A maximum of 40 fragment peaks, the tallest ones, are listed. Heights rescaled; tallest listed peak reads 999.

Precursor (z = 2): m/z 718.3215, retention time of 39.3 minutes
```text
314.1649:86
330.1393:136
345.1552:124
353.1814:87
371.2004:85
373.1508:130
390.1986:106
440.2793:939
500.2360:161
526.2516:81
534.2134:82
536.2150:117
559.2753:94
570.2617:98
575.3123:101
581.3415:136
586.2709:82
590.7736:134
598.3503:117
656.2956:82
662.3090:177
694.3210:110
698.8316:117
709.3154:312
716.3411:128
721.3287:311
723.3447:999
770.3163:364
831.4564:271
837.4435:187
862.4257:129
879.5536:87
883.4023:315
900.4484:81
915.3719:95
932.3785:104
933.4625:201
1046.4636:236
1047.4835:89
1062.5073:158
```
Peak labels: 526.2516 = y4+ | 770.3163 = y6+ +DE | 883.4023 = y7+ +L | 1046.4636 = y8+ +Y | 373.1508 = b4-NH3+ | 536.2150 = b5-NH3+ | 709.3154 = parent-H2O++
Ranking:
1. QGGFYLDEDTYK (0.90)
Modifications: none
Intensity explained: 21%
Backbone bonds with an ion: 4 of 11
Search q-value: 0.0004
Order taken from the database: Q1-F4, D7-E8, D9-K12

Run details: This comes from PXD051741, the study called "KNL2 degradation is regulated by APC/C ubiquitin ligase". This one is from Arabidopsis thaliana. Sample details: extract: IgG bead affinity purification, in-gel tryptic digest. The proteins were cleaved with trypsin. Source instrument: maXis.